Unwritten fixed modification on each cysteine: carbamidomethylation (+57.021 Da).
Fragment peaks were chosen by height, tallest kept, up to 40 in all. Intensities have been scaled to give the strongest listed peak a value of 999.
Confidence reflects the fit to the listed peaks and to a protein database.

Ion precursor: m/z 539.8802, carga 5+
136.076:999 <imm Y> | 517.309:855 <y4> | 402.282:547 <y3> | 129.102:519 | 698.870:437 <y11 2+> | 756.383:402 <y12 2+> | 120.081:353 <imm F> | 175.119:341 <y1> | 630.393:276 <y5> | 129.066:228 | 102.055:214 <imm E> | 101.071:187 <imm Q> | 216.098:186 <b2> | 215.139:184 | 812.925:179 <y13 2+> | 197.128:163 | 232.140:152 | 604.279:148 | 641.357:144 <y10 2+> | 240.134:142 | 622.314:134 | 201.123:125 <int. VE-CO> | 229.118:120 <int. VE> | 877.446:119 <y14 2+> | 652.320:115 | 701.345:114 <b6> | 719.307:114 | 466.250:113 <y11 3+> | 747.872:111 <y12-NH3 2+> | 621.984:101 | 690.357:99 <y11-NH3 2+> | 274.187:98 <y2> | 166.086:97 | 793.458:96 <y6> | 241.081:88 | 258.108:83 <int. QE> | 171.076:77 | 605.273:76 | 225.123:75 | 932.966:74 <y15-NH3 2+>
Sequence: TNEKVELQELN[Deamidated]DRFANYIDKVR (0.99)
Calculated monoisotopic mass: 2694.3613 Da
Error: +1.2 ppm
Matched intensity: 72%
Bonds covered: 13 of 21
Precursor neutral mass: 2694.365 Da
Order not shown by the fragments: T1-N2, E3-E6, L7-Q8, R13-N16

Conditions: The sample comes from Homo sapiens. Sample details: material: peripheral blood mononuclear cells; treatment: inflammatory stimulation; extract: nuclear proteins; method: Q Exactive LC-MS/MS. The digesting enzyme was trypsin. The method of fragmentation was HCD.